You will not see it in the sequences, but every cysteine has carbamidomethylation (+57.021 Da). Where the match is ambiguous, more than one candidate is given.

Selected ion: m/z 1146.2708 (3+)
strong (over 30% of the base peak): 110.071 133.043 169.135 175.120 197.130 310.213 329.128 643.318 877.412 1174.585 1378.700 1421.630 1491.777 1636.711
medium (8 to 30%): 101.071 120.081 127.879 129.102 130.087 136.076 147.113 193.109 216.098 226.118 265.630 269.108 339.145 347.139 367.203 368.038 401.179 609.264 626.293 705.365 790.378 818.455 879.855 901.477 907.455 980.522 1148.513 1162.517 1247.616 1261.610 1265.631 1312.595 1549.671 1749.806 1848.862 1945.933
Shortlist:
1) VSCPVIGGHSGITILPVISQCSPTVSFPQNER	probable
Modifications: only the fixed ones
Calculated monoisotopic mass: 3435.7279 Da
Precursor error: +18.2 ppm
Matched intensity: 61%
Bond coverage: 16 of 31
Precursor neutral mass: 3435.791 Da
Order not shown by the fragments: V1-C3, P4-H9, S10-T13, P23-V25, P28-E31
Explained peaks:
175.120  y1 +R
643.318  y5
790.378  y6 +F
877.412  y7 +S
1174.585  y10 +PTV
1261.610  y11 +S
1421.630  y12 +C
1549.671  y13 +Q
1636.711  y14 +S
1749.806  y15 +I
1848.862  y16 +V
1945.933  y17 +P
347.139  b3 +VSC
907.455  b9
1265.631  b13
1378.700  b14 +I
1491.777  b15 +L
401.179  y3-NH3
626.293  y5-NH3
329.128  b3-H2O
1247.616  b13-H2O
216.098  int SQ
226.118  int PQ
310.213  int PVI
101.071  Q immonium
110.071  H immonium
120.081  F immonium
133.043  C(cam) immonium

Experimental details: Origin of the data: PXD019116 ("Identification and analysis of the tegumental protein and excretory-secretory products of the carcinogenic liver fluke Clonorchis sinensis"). Species in the dataset: Rattus norvegicus and Clonorchis sinensis. Cleavage enzyme: trypsin. Acquisition was done on LTQ Orbitrap Elite.